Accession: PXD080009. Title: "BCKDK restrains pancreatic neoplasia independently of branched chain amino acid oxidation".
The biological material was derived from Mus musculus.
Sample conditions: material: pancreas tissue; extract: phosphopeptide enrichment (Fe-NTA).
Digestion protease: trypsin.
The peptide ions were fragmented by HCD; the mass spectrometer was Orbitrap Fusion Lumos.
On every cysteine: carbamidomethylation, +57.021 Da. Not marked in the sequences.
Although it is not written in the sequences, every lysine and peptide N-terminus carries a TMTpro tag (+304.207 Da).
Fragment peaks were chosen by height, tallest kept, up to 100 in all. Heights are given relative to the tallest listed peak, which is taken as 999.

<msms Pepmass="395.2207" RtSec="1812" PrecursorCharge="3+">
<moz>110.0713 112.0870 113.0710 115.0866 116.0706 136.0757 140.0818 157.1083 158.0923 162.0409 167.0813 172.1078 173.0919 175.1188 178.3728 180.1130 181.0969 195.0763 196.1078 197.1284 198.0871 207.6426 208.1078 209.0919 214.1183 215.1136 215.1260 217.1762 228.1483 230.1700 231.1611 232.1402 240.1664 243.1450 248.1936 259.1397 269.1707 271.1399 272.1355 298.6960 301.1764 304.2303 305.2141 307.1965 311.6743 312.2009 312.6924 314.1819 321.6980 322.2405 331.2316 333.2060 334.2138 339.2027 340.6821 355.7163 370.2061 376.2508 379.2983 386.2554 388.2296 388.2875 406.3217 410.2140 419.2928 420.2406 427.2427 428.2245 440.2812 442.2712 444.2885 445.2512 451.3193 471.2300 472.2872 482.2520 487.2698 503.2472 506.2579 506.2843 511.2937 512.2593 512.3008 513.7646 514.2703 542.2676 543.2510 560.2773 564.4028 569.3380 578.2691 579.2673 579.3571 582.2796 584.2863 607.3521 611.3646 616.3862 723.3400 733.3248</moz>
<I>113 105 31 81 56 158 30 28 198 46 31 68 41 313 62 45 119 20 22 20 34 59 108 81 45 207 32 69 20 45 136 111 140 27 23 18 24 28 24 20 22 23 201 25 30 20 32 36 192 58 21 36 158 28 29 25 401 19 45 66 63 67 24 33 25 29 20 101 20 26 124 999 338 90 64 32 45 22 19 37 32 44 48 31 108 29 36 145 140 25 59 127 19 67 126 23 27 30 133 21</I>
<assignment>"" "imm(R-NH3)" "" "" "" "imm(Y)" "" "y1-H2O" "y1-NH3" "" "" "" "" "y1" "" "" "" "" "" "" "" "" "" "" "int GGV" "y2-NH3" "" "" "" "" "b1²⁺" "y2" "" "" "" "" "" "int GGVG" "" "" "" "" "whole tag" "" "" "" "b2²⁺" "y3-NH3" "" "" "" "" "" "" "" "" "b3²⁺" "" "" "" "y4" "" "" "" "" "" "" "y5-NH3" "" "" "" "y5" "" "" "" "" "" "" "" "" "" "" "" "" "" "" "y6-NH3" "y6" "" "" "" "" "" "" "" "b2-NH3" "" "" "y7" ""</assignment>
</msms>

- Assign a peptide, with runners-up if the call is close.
  RYN(+0.98)GGVGR
Probability: 99%
Next best: -